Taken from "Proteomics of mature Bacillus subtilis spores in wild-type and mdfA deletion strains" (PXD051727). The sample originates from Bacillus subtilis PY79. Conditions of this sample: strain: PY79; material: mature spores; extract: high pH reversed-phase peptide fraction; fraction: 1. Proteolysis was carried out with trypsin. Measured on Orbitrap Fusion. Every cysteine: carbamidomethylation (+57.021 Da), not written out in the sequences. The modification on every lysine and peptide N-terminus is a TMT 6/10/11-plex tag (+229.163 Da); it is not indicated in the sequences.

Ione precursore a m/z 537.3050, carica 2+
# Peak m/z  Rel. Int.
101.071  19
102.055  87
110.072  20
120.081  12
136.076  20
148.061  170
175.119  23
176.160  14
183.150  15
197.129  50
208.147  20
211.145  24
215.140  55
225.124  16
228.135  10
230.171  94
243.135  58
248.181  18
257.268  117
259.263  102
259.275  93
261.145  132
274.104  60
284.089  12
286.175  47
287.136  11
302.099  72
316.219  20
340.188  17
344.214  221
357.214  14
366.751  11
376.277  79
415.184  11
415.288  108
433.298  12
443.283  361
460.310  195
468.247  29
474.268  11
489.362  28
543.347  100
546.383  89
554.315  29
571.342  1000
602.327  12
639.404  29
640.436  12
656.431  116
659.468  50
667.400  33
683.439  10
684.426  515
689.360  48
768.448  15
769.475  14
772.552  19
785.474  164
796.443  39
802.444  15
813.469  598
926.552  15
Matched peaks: 148.061 y1 +E | 261.145 y2 +L | 344.214 b1 +N | 443.283 b2 +V | 571.342 b3 +Q | 684.426 b4 +L | 813.469 b5 +E | 926.552 b6 +L | 243.135 y2-H2O | 554.315 b3-NH3 | 667.400 b4-NH3 | 796.443 b5-NH3 | 316.219 a1 | 415.288 a2 | 543.347 a3 | 656.431 a4 | 785.474 a5 | 228.135 internal VQ | 101.071 Q immonium | 102.055 E immonium | 230.171 intact tag
Peptide call: NVQLELE (0.98)
Modified residues: only the fixed ones
Chemical formula: C44[13C]4H81N10[15N]O16
Monoisotopic mass: 1072.5967 Da
Intensity explained: 72%
Bonds covered: 6 of 6
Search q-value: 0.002
Source protein: RNA-binding protein Hfq (hfq, O31796)
Organism: Bacillus subtilis
Precursor neutral mass: 1072.595 Da
Order taken from the database: none